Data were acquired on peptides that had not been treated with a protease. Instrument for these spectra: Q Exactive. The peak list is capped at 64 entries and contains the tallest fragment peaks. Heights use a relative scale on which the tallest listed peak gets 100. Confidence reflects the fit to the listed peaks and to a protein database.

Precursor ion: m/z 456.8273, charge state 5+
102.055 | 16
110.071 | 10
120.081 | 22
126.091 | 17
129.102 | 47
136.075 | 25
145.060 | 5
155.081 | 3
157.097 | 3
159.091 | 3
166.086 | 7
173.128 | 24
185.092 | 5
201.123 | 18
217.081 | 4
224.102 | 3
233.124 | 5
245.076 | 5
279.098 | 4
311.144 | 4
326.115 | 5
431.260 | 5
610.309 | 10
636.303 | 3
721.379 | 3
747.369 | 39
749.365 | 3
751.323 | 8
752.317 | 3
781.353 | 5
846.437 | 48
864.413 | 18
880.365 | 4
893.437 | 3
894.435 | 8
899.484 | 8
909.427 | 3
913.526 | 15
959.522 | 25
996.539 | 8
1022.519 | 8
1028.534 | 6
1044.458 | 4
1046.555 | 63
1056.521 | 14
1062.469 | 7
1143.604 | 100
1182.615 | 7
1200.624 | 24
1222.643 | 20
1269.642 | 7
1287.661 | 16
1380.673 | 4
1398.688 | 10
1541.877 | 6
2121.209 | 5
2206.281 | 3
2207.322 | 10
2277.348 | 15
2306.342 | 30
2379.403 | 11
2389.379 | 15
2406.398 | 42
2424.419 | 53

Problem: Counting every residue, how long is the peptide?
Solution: Residue count: 19.

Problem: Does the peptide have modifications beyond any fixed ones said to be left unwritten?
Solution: Yes, it is modified: carbamidomethylation on C18.

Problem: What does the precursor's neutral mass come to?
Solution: The m/z less the proton mass (1.00728), all multiplied by 5, is 2279.100 Da.

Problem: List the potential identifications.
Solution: ISKQEYDESGPSIVHRKC(cam)F
Confidence: 99%

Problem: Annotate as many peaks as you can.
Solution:
| m/z | ion |
|---|---|
| 102.06 | E immonium |
| 110.07 | H immonium |
| 120.08 | F immonium |
| 136.08 | Y immonium |
| 145.06 | internal SG |
| 155.08 | internal GP |
| 157.10 | internal PS-CO |
| 166.09 | y1 |
| 173.13 | a2 |
| 185.09 | internal PS |
| 201.12 | b2 |
| 217.08 | internal ES |
| 245.08 | internal DE |
| 279.10 | internal YD |
| 326.12 | y2 |
| 610.31 | y4 |
| 747.37 | y5 |
| 846.44 | y6 |
| 864.41 | b7 |
| 959.52 | y7 |
| 1028.53 | y8-H2O |
| 1046.56 | y8 |
| 1062.47 | b9-H2O |
| 1143.60 | y9 |
| 1182.62 | y10-H2O |
| 1200.62 | y10 |
| 1269.64 | y11-H2O |
| 1287.66 | y11 |
| 1398.69 | y12-H2O |